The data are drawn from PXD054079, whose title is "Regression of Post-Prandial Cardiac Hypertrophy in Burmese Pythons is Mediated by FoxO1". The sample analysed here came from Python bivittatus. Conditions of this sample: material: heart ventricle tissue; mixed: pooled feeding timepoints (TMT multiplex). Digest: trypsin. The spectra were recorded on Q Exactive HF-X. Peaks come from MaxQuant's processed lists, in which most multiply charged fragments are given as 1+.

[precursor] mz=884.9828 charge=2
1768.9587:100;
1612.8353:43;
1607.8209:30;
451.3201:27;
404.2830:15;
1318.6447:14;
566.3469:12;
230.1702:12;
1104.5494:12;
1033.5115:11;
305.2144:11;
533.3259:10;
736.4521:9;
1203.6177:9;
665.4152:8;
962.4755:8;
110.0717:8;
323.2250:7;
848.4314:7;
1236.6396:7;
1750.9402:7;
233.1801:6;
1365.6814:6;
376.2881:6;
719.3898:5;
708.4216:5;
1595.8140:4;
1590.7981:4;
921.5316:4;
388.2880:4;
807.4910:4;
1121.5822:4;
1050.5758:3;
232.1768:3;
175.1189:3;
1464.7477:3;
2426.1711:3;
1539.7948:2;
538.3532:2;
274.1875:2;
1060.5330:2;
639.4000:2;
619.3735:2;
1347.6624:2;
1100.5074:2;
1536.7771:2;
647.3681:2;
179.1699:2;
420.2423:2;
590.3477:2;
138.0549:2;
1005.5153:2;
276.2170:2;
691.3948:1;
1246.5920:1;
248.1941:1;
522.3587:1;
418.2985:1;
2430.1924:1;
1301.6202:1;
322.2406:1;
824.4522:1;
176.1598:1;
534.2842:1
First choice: [TMTpro]-VEGEENAAVDK[TMTpro] (prob. 99%)
Formula: C63[13C]14H127N15[15N]4O27; Calculated monoisotopic mass: 1767.9500 Da; Precursor mass error: +0.6 ppm; Intensity explained: 62%; Bond coverage: 10 of 10; From protein: Golgi phosphoprotein 3-like isoform X2 (GOLPH3L, A0A9F5IRQ7); Position in protein: 43-53; Protein's organism: Python bivittatus; Measured neutral mass: 1767.951 Da; Stretches of unproven order: none
Labelled peaks:
  451.3201 y1 +K[TMTpro]
  566.3469 y2 +D
  665.4152 y3 +V
  736.4521 y4 +A
  807.4910 y5 +A
  921.5316 y6 +N
  1050.5758 y7 +E
  1236.6396 y9 +GE
  1365.6814 y10 +E
  404.2830 b1 +[TMTpro]-V
  533.3259 b2 +E
  590.3477 b3 +G
  719.3898 b4 +E
  848.4314 b5 +E
  962.4755 b6 +N
  1033.5115 b7 +A
  1104.5494 b8 +A
  1203.6177 b9 +V
  1318.6447 b10 +D
  1347.6624 y10-H2O
  1301.6202 b10-NH3
  376.2881 a1
  691.3948 a4
  1005.5153 a7
  1768.9587 prec
  305.2144 tag ion